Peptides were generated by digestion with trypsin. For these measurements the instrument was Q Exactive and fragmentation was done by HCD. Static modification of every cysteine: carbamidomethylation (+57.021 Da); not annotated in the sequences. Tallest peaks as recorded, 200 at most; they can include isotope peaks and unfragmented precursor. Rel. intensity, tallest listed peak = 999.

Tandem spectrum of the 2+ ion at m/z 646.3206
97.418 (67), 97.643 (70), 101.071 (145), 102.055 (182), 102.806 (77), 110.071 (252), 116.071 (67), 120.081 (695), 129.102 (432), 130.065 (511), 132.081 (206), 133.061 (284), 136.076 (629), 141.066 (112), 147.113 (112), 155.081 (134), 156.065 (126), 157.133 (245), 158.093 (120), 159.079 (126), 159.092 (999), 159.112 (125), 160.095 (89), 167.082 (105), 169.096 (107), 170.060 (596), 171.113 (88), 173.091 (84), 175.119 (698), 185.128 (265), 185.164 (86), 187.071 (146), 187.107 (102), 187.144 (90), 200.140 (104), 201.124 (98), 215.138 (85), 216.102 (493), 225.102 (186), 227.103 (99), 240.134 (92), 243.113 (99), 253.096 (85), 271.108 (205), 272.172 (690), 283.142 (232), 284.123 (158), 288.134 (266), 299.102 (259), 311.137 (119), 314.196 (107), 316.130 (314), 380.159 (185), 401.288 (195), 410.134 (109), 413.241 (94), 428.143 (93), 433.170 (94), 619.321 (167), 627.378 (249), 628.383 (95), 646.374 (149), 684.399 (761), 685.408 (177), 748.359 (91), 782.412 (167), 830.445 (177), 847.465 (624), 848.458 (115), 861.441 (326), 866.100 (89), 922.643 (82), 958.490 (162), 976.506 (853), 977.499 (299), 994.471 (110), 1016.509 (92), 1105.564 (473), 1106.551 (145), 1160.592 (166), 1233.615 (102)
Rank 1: WEEYGPELLR
Match confidence: 99%
Next best: -
Mods: none
Theoretical neutral mass: 1290.6245 Da
Error: +1.7 ppm
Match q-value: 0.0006
Observed mass: 1290.627 Da
Residues whose order the peaks leave open: P6-E7
Matched peaks: 102.06 = immonium E, 136.08 = immonium Y, 158.09 = y1-NH3, 159.09 = immonium W, 160.10 = immonium W M+1, 175.12 = y1, 284.12 = int GPE, 288.13 = a2, 314.20 = y5^2, 316.13 = b2, 401.29 = y3, 627.38 = y5, 628.38 = y5 M+1, 684.40 = y6, 685.41 = y6 M+1, 830.45 = y7-NH3, 847.47 = y7, 958.49 = y8-H2O, 976.51 = y8, 1105.56 = y9